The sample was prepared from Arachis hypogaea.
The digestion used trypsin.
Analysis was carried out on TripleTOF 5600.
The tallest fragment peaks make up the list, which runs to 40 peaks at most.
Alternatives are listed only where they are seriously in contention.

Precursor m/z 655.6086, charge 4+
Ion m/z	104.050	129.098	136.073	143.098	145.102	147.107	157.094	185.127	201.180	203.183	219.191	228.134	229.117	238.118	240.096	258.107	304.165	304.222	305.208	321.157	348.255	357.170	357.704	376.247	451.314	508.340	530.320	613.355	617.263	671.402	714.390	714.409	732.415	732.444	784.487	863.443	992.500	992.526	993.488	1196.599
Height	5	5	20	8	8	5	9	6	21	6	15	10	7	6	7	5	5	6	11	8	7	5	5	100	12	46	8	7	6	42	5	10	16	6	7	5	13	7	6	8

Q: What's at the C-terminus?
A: Lysine, symbol K.

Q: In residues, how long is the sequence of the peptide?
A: Number of residues: 19.

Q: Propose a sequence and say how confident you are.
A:
* [iTRAQ8plex]-APGTTMEFGVALVEQLYGK[iTRAQ8plex]	0.99

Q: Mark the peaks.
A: 104.050 -> immonium M, 136.073 -> immonium Y, 185.127 -> AL internal, 228.134 -> GVA internal, 229.117 -> VE internal, 240.096 -> EQ-H2O internal, 258.107 -> EQ internal, 304.165 -> FGV internal, 348.255 -> a1, 376.247 -> b1, 451.314 -> y1, 508.340 -> y2, 530.320 -> b3, 613.355 -> b4-H2O, 671.402 -> y3, 714.409 -> b5-H2O, 732.415 -> b5, 784.487 -> y4, 863.443 -> b6, 992.500 -> b7, 1196.599 -> b9

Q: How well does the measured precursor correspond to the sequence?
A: Expected m/z 655.6133; deviation -7.1 ppm.